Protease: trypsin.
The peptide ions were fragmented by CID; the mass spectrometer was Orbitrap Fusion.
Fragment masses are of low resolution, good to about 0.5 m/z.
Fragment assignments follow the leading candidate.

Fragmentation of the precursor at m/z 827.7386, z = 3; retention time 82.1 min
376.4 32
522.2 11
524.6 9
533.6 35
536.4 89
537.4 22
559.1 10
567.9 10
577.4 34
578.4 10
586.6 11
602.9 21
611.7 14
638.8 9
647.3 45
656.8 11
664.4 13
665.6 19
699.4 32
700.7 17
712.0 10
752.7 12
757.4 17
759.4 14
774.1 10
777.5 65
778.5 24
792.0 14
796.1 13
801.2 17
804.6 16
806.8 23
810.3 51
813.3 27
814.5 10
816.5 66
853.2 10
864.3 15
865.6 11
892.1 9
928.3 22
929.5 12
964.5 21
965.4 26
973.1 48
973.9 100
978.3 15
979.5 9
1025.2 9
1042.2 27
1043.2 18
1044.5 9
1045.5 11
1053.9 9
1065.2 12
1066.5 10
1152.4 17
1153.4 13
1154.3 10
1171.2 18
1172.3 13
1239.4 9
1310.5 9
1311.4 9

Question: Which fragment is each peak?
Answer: 376.4 is y(1) | 536.4 is y(2) | 537.4 is y(2) isotope | 567.9 is b(9)-H2O++ | 577.4 is b(3) | 578.4 is b(3) isotope | 664.4 is b(4) | 665.6 is y(9)++ | 699.4 is y(3) | 752.7 is y(11)++ | 759.4 is b(5)-H2O | 777.5 is b(5) or b(13)++ | 813.3 is y(4) | 814.5 is y(4) isotope | 853.2 is y(13)++ | 864.3 is b(6) | 892.1 is b(15)++ | 928.3 is y(5) | 964.5 is b(16)-H2O++ | 973.9 is b(16)++ | 1310.5 is b(11) | 1311.4 is b(11) isotope

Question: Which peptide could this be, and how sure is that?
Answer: (+229.16)-SFISISNSSSAENDNYC(+57.02)K(+229.16)
Confidence in the match: near certain

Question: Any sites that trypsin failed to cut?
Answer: There are none.

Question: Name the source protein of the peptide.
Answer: Endoribonuclease Dicer (DICER1, Q9UPY3), residues 1106 to 1123.

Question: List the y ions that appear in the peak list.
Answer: y1, y2, y3, y4, y5, y9, y11 and y13.

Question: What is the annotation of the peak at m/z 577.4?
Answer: You are looking at b(3) at m/z 577.4, which corresponds to the first 3 residues (SFI), charge 1+.